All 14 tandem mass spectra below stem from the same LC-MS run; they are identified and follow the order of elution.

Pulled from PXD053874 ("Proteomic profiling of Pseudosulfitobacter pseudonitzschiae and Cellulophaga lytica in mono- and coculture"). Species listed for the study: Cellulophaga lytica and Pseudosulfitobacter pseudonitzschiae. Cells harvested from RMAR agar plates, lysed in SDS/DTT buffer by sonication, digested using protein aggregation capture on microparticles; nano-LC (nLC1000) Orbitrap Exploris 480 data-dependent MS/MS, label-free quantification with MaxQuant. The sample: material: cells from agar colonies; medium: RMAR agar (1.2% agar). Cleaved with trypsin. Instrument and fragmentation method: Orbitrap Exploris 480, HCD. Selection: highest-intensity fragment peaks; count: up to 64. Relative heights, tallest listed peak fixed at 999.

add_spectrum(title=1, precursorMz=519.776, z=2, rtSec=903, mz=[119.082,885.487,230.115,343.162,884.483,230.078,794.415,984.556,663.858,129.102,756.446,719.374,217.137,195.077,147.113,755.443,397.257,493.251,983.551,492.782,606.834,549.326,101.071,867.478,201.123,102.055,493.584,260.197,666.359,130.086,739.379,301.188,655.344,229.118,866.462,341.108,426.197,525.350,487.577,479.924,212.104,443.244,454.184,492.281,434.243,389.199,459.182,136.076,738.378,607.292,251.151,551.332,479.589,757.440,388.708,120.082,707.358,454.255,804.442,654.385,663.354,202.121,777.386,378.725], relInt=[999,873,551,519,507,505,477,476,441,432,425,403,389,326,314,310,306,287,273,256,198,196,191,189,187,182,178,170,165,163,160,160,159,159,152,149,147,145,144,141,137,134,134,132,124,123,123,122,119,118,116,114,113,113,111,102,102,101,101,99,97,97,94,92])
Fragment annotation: 551.332 -> y4+, 666.359 -> y5+, 794.415 -> y6+, 454.255 -> y7++, 777.386 -> y6-NH3+, 388.708 -> y6-H2O++, 389.199 -> y6-NH3++, 217.137 -> a2+, 101.071 -> imm. Q, 120.082 -> imm. F
Top candidate: MIQDKFTR
ID confidence: highly likely
Could also be: none close
Likely also present: TQNDLVETEKHLK (3+, m/z 518.94): 147.113 -> y1+, 230.115 -> b2+, 260.197 -> y2+, 397.257 -> y3+, 459.182 -> b4+, 525.350 -> y4+, 755.443 -> y6+, 884.483 -> y7+, 983.551 -> y8+

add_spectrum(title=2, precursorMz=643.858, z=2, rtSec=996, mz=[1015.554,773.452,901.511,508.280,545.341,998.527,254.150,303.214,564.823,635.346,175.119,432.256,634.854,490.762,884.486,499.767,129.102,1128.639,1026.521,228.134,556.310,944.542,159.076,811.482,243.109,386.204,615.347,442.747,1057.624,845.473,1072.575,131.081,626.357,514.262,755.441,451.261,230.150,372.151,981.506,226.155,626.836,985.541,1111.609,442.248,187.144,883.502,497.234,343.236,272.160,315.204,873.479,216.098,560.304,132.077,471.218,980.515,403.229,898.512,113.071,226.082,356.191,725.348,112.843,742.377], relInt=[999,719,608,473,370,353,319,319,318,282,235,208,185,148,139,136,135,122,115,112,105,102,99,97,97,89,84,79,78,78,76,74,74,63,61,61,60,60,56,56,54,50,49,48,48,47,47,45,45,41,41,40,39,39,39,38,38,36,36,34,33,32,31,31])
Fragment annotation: 175.119 -> y1+, 303.214 -> y2+, 432.256 -> y3+, 545.341 -> y4+, 773.452 -> y6+, 901.511 -> y7+, 451.261 -> y7++, 1015.554 -> y8+, 508.280 -> y8++, 1128.639 -> y9+, 564.823 -> y9++, 615.347 -> y10++, 159.076 -> b2+, 272.160 -> b3+, 386.204 -> b4+, 514.262 -> b5+, 742.377 -> b7+, 755.441 -> y6-H2O+, 883.502 -> y7-H2O+, 884.486 -> y7-NH3+, 442.747 -> y7-NH3++, 998.527 -> y8-NH3+, 499.767 -> y8-NH3++, 1111.609 -> y9-NH3+, 556.310 -> y9-NH3++, 254.150 -> b3-H2O+, 497.234 -> b5-NH3+, 725.348 -> b7-NH3+, 131.081 -> a2+, 634.854 -> parent-H2O++, 635.346 -> parent-NH3++, 228.134 -> internal IN, 243.109 -> internal NQ, 356.191 -> internal INQ, 372.151 -> internal NQE, 471.218 -> internal NQEV
Top candidate: GTINQEVLEKR
ID confidence: almost certain
Could also be: none close

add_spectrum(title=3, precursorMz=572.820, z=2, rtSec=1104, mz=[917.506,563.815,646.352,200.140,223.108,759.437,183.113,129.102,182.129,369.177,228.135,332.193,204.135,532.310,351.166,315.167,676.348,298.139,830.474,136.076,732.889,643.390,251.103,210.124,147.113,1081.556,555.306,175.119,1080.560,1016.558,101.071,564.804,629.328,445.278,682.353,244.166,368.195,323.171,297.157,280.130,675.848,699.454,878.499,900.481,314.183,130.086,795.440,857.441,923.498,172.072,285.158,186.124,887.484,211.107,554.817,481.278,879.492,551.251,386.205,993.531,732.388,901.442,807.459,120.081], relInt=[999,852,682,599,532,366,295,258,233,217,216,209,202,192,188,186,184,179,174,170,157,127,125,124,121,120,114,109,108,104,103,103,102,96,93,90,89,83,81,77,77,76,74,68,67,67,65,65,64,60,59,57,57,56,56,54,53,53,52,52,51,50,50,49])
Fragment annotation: 147.113 -> y1+, 204.135 -> y2+, 332.193 -> y3+, 445.278 -> y4+, 532.310 -> y5+, 646.352 -> y6+, 759.437 -> y7+, 830.474 -> y8+, 917.506 -> y9+, 228.135 -> b2+, 315.167 -> b3+, 386.205 -> b4+, 129.102 -> y1-H2O+, 130.086 -> y1-NH3+, 186.124 -> y2-H2O+, 314.183 -> y3-H2O+, 629.328 -> y6-NH3+, 900.481 -> y9-NH3+, 210.124 -> b2-H2O+, 211.107 -> b2-NH3+, 297.157 -> b3-H2O+, 298.139 -> b3-NH3+, 368.195 -> b4-H2O+, 369.177 -> b4-NH3+, 481.278 -> b5-H2O+, 682.353 -> b7-H2O+, 795.440 -> b8-H2O+, 923.498 -> b9-H2O+, 101.071 -> a1+, 200.140 -> a2+, 563.815 -> parent-H2O++
Top candidate: QVSAINSLQGK
ID confidence: almost certain
Could also be: none close

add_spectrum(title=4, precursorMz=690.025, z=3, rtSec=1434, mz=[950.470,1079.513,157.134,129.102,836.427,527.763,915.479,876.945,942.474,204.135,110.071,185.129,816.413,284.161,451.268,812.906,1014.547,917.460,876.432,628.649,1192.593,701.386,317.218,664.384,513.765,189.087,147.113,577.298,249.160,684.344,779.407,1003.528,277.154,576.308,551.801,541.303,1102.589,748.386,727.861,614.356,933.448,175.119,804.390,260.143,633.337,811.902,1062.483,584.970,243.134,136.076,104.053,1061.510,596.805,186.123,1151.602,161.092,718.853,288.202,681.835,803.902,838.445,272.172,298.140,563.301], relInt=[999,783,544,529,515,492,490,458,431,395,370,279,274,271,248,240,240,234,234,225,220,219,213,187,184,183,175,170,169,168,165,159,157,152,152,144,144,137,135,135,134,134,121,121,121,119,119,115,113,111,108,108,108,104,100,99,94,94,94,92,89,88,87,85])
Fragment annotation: 147.113 -> y1+, 204.135 -> y2+, 317.218 -> y3+, 614.356 -> y6+, 701.386 -> y7+, 816.413 -> y8+, 915.479 -> y9+, 1014.547 -> y10+, 1151.602 -> y11+, 576.308 -> y11++, 748.386 -> y14++, 812.906 -> y15++, 876.945 -> y16++, 584.970 -> y16+++, 942.474 -> y17++, 628.649 -> y17+++, 185.129 -> b2+, 917.460 -> b8+, 527.763 -> b9++, 577.298 -> b10++, 684.344 -> b12++, 727.861 -> b13++, 811.902 -> b15++, 876.432 -> b16++, 129.102 -> y1-H2O+, 186.123 -> y2-H2O+, 803.902 -> y15-H2O++, 718.853 -> b13-H2O++, 157.134 -> a2+, 243.134 -> internal EI, 260.143 -> internal MK, 298.140 -> internal PAE, 104.053 -> imm. M, 110.071 -> imm. H
Top candidate: AIMKEC[+71.0371]GIHVVDSPAEIGK
ID confidence: highly likely
Could also be: none close
Likely also present: TSLENGDNVYLR (2+, m/z 690.84): 175.119 -> y1+, 189.087 -> b2+, 288.202 -> y2+, 451.268 -> y3+, 779.407 -> y6+, 836.427 -> y7+, 950.470 -> y8+, 1079.513 -> y9+, 1192.593 -> y10+

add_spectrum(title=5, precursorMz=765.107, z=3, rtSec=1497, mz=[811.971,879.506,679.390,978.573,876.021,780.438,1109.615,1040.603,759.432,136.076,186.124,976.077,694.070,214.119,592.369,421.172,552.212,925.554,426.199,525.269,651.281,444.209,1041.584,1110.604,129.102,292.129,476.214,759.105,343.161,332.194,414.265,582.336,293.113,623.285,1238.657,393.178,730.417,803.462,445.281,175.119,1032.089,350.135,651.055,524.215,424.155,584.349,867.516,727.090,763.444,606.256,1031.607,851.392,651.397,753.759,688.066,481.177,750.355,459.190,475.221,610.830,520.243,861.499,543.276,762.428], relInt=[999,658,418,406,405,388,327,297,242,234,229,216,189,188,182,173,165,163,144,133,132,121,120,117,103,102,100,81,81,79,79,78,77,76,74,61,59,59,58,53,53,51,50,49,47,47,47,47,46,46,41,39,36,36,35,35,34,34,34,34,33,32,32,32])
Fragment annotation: 175.119 -> y1+, 414.265 -> y7++, 592.369 -> y10++, 763.444 -> y14++, 811.971 -> y15++, 876.021 -> y16++, 925.554 -> y17++, 976.077 -> y18++, 651.055 -> y18+++, 1040.603 -> y19++, 694.070 -> y19+++, 727.090 -> y20+++, 214.119 -> b2+, 343.161 -> b3+, 444.209 -> b4+, 543.276 -> b5+, 803.462 -> y15-NH3++, 1032.089 -> y19-NH3++, 426.199 -> b4-H2O+, 525.269 -> b5-H2O+, 186.124 -> a2+, 759.105 -> parent-H2O+++, 759.432 -> parent-NH3+++
Top candidate: NVETVKPGGLDLKDRLVGVQR
ID confidence: highly likely
Could also be: none close
Likely also present: AGYEMVVTPHIGQK (2+, m/z 765.39): 292.129 -> b3+, 332.194 -> y3+, 421.172 -> b4+, 445.281 -> y4+, 552.212 -> b5+, 582.336 -> y5+, 651.281 -> b6+, 679.390 -> y6+, 780.438 -> y7+, 851.392 -> b8+, 879.506 -> y8+, 978.573 -> y9+, 1109.615 -> y10+, 1238.657 -> y11+

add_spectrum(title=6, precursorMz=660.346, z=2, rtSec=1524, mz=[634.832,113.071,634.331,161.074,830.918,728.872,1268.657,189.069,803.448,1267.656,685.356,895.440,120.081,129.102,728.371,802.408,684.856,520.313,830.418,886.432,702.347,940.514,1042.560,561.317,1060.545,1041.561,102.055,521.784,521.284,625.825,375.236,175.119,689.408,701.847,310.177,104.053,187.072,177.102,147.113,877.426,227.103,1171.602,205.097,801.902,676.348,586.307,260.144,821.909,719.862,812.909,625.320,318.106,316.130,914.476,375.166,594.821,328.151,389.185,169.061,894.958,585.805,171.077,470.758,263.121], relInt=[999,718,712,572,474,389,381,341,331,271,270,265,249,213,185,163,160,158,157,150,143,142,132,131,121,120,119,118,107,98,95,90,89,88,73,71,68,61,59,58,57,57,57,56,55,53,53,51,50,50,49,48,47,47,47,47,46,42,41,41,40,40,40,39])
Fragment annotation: 147.113 -> y1+, 310.177 -> y2+, 520.313 -> y4+, 803.448 -> y6+, 1060.545 -> y8+, 594.821 -> y9++, 260.144 -> b2+, 389.185 -> b3+, 129.102 -> y1-H2O+, 914.476 -> y7-NH3+, 1171.602 -> y9-NH3+, 586.307 -> y9-NH3++, 102.055 -> imm. E, 104.053 -> imm. M
Top candidate: MKEQPWPIYK
ID confidence: highly likely
Could also be: none close
Likely also present: GMEGFSTPETHNKWSLR (3+, m/z 659.65): 175.119 -> y1+, 189.069 -> b2+, 375.236 -> y3+, 561.317 -> y4+, 689.408 -> y5+, 940.514 -> y7+, 1041.561 -> y8+, 1267.656 -> y10+

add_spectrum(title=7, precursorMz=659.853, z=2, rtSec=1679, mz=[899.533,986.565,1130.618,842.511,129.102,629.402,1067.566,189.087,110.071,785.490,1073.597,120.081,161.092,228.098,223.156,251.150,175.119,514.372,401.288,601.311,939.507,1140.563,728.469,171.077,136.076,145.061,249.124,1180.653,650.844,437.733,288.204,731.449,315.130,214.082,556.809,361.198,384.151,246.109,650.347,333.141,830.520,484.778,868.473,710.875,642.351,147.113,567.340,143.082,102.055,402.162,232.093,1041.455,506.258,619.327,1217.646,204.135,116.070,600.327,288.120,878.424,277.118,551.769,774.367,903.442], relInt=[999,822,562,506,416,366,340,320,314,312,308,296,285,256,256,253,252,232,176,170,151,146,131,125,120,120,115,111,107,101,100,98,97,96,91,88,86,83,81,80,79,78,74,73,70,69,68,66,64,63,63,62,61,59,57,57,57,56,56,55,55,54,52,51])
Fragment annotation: 175.119 -> y1+, 288.204 -> y2+, 401.288 -> y3+, 514.372 -> y4+, 629.402 -> y5+, 728.469 -> y6+, 785.490 -> y7+, 842.511 -> y8+, 899.533 -> y9+, 986.565 -> y10+, 1073.597 -> y11+, 1130.618 -> y12+, 1217.646 -> y13+, 189.087 -> b2+, 246.109 -> b3+, 333.141 -> b4+, 484.778 -> y10-H2O++, 556.809 -> y12-H2O++, 600.327 -> y13-H2O++, 171.077 -> b2-H2O+, 228.098 -> b3-H2O+, 315.130 -> b4-H2O+, 402.162 -> b5-H2O+, 161.092 -> a2+, 650.844 -> parent-H2O++, 145.061 -> internal SG, 214.082 -> internal SGS-H2O, 232.093 -> internal SGS
Top candidate: TSGSSGGGVDILIR
ID confidence: almost certain
Could also be: none close

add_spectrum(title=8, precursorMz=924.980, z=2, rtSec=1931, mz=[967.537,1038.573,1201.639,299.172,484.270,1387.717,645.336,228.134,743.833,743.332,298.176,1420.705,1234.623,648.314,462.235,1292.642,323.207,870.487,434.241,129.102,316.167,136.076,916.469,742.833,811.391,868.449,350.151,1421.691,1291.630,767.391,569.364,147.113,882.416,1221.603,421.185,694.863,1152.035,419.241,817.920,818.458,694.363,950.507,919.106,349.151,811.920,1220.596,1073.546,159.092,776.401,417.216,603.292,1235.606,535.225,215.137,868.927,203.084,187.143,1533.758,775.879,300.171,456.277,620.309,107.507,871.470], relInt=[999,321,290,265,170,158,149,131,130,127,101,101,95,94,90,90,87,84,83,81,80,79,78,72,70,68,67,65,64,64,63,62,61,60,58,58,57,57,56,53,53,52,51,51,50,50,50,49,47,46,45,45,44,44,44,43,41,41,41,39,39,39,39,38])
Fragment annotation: 147.113 -> y1+, 1234.623 -> y10+, 1420.705 -> y12+, 767.391 -> y13++, 203.084 -> b2+, 316.167 -> b3+, 916.469 -> b8+, 129.102 -> y1-H2O+, 159.092 -> imm. W
Top candidate: AMLLSVWDSKNQESLK
ID confidence: highly likely
Could also be: none close

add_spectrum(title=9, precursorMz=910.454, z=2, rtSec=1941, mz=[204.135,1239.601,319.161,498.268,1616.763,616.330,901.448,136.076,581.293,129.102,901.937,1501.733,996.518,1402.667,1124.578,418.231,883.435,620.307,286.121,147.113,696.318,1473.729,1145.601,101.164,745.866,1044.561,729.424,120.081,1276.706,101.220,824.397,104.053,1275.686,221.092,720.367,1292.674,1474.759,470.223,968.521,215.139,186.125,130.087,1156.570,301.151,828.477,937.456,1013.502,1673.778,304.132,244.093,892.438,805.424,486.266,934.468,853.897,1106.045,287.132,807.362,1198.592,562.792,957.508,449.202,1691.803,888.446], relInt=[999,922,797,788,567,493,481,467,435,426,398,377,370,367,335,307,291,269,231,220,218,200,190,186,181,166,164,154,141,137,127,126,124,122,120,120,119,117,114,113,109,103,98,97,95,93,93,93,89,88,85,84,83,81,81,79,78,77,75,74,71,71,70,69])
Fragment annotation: 147.113 -> y1+, 204.135 -> y2+, 319.161 -> y3+, 418.231 -> y4+, 581.293 -> y5+, 696.318 -> y6+, 937.456 -> y8+, 745.866 -> y12++, 853.897 -> y14++, 215.139 -> b2+, 486.266 -> b4+, 720.367 -> b6+, 883.435 -> b7+, 996.518 -> b8+, 1124.578 -> b9+, 562.792 -> b9++, 1239.601 -> b10+, 620.307 -> b10++, 1402.667 -> b11+, 1501.733 -> b12+, 1616.763 -> b13+, 1673.778 -> b14+, 129.102 -> y1-H2O+, 130.087 -> y1-NH3+, 186.125 -> y2-H2O+, 301.151 -> y3-H2O+, 807.362 -> y7-NH3+, 968.521 -> a8+, 1473.729 -> a12+, 901.448 -> parent-H2O++, 901.937 -> parent-NH3++, 244.093 -> internal QD, 120.081 -> imm. F, 136.076 -> imm. Y
Top candidate: LTDRFSYLQDYVDGK
ID confidence: highly likely
Could also be: none close

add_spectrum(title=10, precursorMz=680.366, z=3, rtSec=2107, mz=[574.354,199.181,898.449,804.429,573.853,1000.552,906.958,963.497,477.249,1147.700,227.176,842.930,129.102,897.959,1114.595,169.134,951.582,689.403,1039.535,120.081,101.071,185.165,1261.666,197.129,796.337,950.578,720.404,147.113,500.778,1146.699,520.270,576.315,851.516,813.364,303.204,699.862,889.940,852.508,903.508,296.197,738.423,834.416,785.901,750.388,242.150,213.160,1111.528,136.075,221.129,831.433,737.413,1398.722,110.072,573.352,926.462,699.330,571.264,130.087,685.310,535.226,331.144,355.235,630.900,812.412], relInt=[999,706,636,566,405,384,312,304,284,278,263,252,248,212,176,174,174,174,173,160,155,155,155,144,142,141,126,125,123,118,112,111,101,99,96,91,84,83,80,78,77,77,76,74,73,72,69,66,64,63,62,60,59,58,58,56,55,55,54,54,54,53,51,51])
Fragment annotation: 147.113 -> y1+, 303.204 -> y3+, 477.249 -> y4+, 576.315 -> y5+, 689.403 -> y6+, 804.429 -> y7+, 903.508 -> y8+, 1000.552 -> y9+, 500.778 -> y9++, 1114.595 -> y10+, 1261.666 -> y11+, 1398.722 -> y12+, 699.862 -> y12++, 750.388 -> y13++, 785.901 -> y14++, 842.930 -> y15++, 906.958 -> y16++, 963.497 -> y17++, 227.176 -> b2+, 355.235 -> b3+, 1039.535 -> b9+, 520.270 -> b9++, 129.102 -> y1-H2O+, 130.087 -> y1-NH3+, 834.416 -> y15-NH3++, 897.959 -> y16-H2O++, 898.449 -> y16-NH3++, 199.181 -> a2+, 169.134 -> internal PV-CO, 185.165 -> internal LV-CO, 197.129 -> internal PV, 213.160 -> internal LV, 242.150 -> internal LQ, 331.144 -> internal VC[+71.0371]G, 101.071 -> imm. Q, 110.072 -> imm. H, 120.081 -> imm. F
Top candidate: ILQNATHFNPVDLVC[+71.0371]GVK
ID confidence: highly likely
Could also be: none close

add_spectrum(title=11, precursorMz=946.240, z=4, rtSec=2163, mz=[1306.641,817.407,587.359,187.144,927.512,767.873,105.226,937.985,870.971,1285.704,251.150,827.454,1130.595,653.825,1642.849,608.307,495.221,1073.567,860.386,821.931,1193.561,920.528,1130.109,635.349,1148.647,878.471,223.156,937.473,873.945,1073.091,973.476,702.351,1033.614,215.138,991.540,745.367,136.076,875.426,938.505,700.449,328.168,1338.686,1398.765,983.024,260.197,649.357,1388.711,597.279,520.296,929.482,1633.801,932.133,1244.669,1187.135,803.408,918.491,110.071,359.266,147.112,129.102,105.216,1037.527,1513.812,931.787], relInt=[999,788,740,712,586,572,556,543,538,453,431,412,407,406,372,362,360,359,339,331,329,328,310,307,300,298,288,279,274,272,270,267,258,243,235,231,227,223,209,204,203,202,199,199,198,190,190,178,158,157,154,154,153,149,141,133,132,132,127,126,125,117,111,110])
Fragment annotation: 147.112 -> y1+, 520.296 -> y5+, 827.454 -> y15++, 870.971 -> y16++, 927.512 -> y17++, 991.540 -> y18++, 1073.091 -> y19++, 1130.109 -> y20++, 1388.711 -> y25++, 215.138 -> b2+, 129.102 -> y1-H2O+, 918.491 -> y17-H2O++, 983.024 -> y18-NH3++, 875.426 -> b8-H2O+, 187.144 -> a2+, 110.071 -> imm. H, 136.076 -> imm. Y
Top candidate: TISLEEYGITSTDINYQLSPSELHKITLDKGMGK
ID confidence: highly likely
Could also be: none close
Likely also present: HIEDLHDLGYLPMVIK (2+, m/z 947.00): 251.150 -> b2+, 260.197 -> y2+, 359.266 -> y3+, 495.221 -> b4+, 587.359 -> y5+, 608.307 -> b5+, 745.367 -> b6+, 860.386 -> b7+, 920.528 -> y8+, 973.476 -> b8+, 1033.614 -> y9+, 1148.647 -> y10+, 1193.561 -> b10+, 1285.704 -> y11+, 1306.641 -> b11+, 1513.812 -> y13+, 1633.801 -> b14+, 1642.849 -> y14+

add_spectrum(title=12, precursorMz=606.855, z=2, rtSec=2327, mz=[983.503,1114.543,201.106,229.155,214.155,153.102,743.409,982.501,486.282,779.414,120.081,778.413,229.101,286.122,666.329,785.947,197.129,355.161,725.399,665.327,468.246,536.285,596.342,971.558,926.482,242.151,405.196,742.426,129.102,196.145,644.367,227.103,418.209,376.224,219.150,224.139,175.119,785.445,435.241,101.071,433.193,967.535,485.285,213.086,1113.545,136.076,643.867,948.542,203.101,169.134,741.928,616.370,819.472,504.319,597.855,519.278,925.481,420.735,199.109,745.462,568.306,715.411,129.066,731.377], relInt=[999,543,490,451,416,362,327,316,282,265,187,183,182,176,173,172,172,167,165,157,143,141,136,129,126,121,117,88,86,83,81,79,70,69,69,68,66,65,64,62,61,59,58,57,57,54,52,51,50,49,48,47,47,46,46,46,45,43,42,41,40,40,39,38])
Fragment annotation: 229.155 -> y2+, 376.224 -> y3+, 504.319 -> y4+, 745.462 -> y6+, 971.558 -> y8+, 486.282 -> y8++, 242.151 -> b2+, 468.246 -> b4+, 224.139 -> b2-H2O+, 819.472 -> b7-H2O+, 967.535 -> b8-NH3+, 101.071 -> a1+, 214.155 -> a2+, 355.161 -> internal PEQ, 596.342 -> internal PEQLK, 743.409 -> internal PEQLKF, 120.081 -> imm. F
Top candidate: QLPEQLKFPL
ID confidence: almost certain
Could also be: none close

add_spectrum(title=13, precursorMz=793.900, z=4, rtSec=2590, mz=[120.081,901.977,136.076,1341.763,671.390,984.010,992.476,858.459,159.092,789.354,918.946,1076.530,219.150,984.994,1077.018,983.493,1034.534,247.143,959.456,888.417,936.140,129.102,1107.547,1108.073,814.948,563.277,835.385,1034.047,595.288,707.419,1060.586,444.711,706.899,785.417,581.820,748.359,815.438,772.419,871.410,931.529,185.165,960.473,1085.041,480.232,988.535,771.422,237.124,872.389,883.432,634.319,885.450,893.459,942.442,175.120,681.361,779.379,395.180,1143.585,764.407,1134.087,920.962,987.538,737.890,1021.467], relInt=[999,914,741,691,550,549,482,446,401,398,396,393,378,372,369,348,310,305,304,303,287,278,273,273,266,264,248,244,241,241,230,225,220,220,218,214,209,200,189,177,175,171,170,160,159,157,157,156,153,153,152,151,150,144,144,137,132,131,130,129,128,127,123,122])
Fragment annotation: 931.529 -> y8+, 1060.586 -> y9+, 1341.763 -> y12+, 671.390 -> y12++, 706.899 -> y13++, 771.422 -> y14++, 814.948 -> y15++, 858.459 -> y16++, 901.977 -> y17++, 983.493 -> y18++, 1034.047 -> y19++, 1107.547 -> y20++, 247.143 -> b2+, 789.354 -> b8+, 888.417 -> b9+, 959.456 -> b10+, 129.102 -> y1-H2O+, 893.459 -> y17-NH3++, 1134.087 -> y21-H2O++, 871.410 -> b9-NH3+, 942.442 -> b10-NH3+, 219.150 -> a2+, 120.081 -> imm. F, 136.076 -> imm. Y
Top candidate: VFADNGANVAFTYSSSEAPALELEKELTAK
ID confidence: highly likely
Could also be: none close

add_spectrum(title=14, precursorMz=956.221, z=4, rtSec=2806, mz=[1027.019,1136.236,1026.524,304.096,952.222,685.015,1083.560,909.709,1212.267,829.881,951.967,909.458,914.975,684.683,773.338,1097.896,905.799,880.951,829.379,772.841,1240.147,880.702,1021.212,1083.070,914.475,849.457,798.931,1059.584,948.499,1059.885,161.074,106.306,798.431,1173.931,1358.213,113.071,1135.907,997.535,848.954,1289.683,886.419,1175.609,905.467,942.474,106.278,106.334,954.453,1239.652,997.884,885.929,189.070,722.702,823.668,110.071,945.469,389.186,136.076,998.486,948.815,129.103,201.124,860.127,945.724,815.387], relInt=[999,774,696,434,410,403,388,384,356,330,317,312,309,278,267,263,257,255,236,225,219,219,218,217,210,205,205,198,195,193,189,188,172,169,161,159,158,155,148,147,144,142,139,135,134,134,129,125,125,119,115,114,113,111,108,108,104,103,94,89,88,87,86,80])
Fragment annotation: 798.431 -> y14++, 848.954 -> y15++, 914.475 -> y16++, 1026.524 -> y18++, 684.683 -> y18+++, 1083.070 -> y19++, 1239.652 -> y22++, 905.467 -> y24+++, 1135.907 -> y30+++, 189.070 -> b2+, 304.096 -> b3+, 772.841 -> b14++, 829.379 -> b15++, 885.929 -> b16++, 954.453 -> b17++, 161.074 -> a2+, 951.967 -> parent-NH3++++, 110.071 -> imm. H, 685.015 -> y18+++ iso1, 773.338 -> b14++ iso1, 798.931 -> y14++ iso1, 829.881 -> b15++ iso1, 849.457 -> y15++ iso1, 905.799 -> y24+++ iso1, 914.975 -> y16++ iso1, 952.222 -> parent-NH3++++ iso1, 1027.019 -> y18++ iso1, 1240.147 -> y22++ iso1
Top candidate: GMDIDDDAFKHVEAIIHSMTPVERETPNLLNASR
ID confidence: highly likely
Could also be: none close